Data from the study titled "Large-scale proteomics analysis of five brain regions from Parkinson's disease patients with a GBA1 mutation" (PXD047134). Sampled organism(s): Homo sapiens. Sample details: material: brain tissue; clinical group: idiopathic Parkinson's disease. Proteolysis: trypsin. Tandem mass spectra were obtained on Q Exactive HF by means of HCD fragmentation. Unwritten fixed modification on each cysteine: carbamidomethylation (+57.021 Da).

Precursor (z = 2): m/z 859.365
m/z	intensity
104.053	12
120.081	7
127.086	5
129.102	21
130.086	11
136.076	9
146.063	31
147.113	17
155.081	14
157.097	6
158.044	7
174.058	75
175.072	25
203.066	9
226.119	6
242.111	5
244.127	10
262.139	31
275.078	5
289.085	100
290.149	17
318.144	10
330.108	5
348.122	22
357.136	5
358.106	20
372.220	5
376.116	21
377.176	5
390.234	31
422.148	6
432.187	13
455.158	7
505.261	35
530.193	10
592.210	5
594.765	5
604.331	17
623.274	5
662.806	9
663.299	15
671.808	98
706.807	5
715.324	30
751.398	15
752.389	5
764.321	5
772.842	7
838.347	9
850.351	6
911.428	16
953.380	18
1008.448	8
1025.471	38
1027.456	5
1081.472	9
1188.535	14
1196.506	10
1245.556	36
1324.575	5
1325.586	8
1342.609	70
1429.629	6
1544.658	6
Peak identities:
147.113  y1 +K
262.139  y2 +D
390.234  y3 +K
505.261  y4 +D
604.331  y5 +V
751.398  y6 +F
911.428  y7 +C
1025.471  y8 +N
1188.535  y9 +Y
594.765  y9 2+
1245.556  y10 +G
1342.609  y11 +P
671.808  y11 2+
1429.629  y12 +S
715.324  y12 2+
1544.658  y13 +D
772.842  y13 2+
174.058  b1 +[+42.0106]-M
289.085  b2 +D
376.116  b3 +S
530.193  b5 +PG
129.102  y1-H2O
130.086  y1-NH3
244.127  y2-H2O
372.220  y3-H2O
1008.448  y8-NH3
1325.586  y11-NH3
662.806  y11-H2O 2+
663.299  y11-NH3 2+
706.807  y12-NH3 2+
764.321  y13-NH3 2+
358.106  b3-H2O
455.158  b4-H2O
146.063  a1
348.122  a3
850.351  parent-H2O 2+
127.086  int. PG-CO
155.081  int. PG
175.072  int. DS-CO
203.066  int. DS
318.144  int. PGY
422.148  int. NCF
432.187  int. PGYN
104.053  imm(M)
120.081  imm(F)
136.076  imm(Y)
Best hit: [+42.0106]-MDSPGYNCFVDKDK
Reliability: 0.99
Alternatives: -
PTMs: acetylation on the N-terminus | Elemental formula: C73H108N18O26S2 | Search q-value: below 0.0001 | Taxon: Homo sapiens | Order not shown by the fragments: none